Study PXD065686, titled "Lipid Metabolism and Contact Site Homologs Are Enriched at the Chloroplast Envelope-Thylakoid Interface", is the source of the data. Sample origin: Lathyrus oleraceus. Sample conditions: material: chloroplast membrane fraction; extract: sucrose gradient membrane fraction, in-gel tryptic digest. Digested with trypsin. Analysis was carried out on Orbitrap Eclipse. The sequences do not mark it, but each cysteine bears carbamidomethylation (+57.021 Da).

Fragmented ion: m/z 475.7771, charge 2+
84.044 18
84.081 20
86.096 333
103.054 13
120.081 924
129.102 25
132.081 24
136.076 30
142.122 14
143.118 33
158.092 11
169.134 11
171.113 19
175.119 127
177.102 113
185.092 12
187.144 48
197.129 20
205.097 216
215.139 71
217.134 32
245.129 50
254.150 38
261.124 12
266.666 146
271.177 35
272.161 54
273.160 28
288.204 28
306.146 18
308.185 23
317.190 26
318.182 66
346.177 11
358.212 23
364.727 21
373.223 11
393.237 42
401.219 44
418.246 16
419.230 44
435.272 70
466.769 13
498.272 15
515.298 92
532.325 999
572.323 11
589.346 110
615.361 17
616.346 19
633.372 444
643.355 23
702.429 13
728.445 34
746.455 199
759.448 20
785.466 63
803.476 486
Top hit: FGLTPFIR - near certain
PTMs: none | Formula: C47H71N11O10 | Calculated monoisotopic mass: 949.5385 Da | Precursor error: +1.2 ppm | Intensity explained: 92% | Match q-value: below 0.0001 | Source protein: Translocation and assembly module TamB C-terminal domain-containing protein (KIW84_060839, A0A9D4W2I9) | Position in protein: 561-568 | Protein's organism: Pisum sativum | Measured neutral mass: 949.540 Da | Residues the ladder does not order: none
Interpreted peaks: {"86.10": "immonium L/I", "120.08": "immonium F", "143.12": "internal-GL-CO", "158.09": "y1-NH3", "171.11": "internal-GL", "175.12": "y1", "177.10": "a2", "187.14": "internal-LT-CO", "197.13": "internal-LT-H2O", "205.10": "b2", "215.14": "internal-LT", "217.13": "internal-PF-CO", "245.13": "internal-PF", "254.15": "internal-GLT-H2O", "266.67": "y4++", "271.18": "y2-NH3", "272.16": "internal-GLT", "288.20": "y2", "308.19": "y5-H2O++", "317.19": "y5++", "318.18": "b3", "346.18": "internal-TPF", "358.21": "internal-PFI", "364.73": "y6-H2O++", "393.24": "y7-H2O++", "401.22": "b4-H2O", "418.25": "y3-NH3", "419.23": "b4", "435.27": "y3", "466.77": "precursor-H2O++", "498.27": "b5-H2O", "515.30": "y4-NH3", "532.33": "y4", "615.36": "y5-H2O", "616.35": "y5-NH3", "633.37": "y5", "728.45": "y6-H2O", "746.46": "y6", "785.47": "y7-H2O", "803.48": "y7"}